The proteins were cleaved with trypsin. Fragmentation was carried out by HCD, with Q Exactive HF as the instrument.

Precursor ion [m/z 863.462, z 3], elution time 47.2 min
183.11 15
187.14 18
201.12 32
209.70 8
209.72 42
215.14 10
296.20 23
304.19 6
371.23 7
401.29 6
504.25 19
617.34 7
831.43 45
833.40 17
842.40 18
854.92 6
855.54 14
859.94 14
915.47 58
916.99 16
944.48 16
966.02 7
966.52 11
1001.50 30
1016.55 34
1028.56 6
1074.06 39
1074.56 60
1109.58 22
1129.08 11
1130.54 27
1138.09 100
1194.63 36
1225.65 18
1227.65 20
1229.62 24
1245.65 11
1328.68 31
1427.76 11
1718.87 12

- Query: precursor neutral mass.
  2587.364 Da [(m/z − 1.00728) × 3].

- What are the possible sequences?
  {"VTIGAN(+0.98)TVIGPHVVVEGPTEIGTGNR": 0.98}

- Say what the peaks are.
  183.11 [b2-H2O]; 187.14 [int(TI-CO)]; 201.12 [b2]; 215.14 [int(TI)]; 296.20 [b3-H2O]; 371.23 [b4]; 504.25 [y5]; 617.34 [y6]; 831.43 [y16^2]; 859.94 [y17^2]; 944.48 [y9]; 966.02 [y19^2]; 966.52 [y19^2 isotope]; 1001.50 [y10]; 1016.55 [y20^2]; 1074.06 [y21^2]; 1074.56 [y21^2 isotope]; 1109.58 [y22^2]; 1129.08 [y23-H2O^2]; 1130.54 [y11]; 1138.09 [y23^2]; 1194.63 [y24^2]; 1229.62 [y12]; 1328.68 [y13]; 1427.76 [y14]; 1718.87 [y17]

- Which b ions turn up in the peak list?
  b2 and b4.

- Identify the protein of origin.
  Acyl-[acyl-carrier-protein]--UDP-N-acetylglucosamine O-acyltransferase (lpxA, Q55746), residues 44 to 69.

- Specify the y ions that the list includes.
  y5, y6, y9, y10, y11, y12, y13, y14, y16, y17, y19, y20, y21, y22, y23 and y24.

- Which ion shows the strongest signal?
  What appears at m/z 1138.09 is y23^2, namely the last 23 residues (GANTVIGPHVVVEGPTEIGTGNR), charge 2+.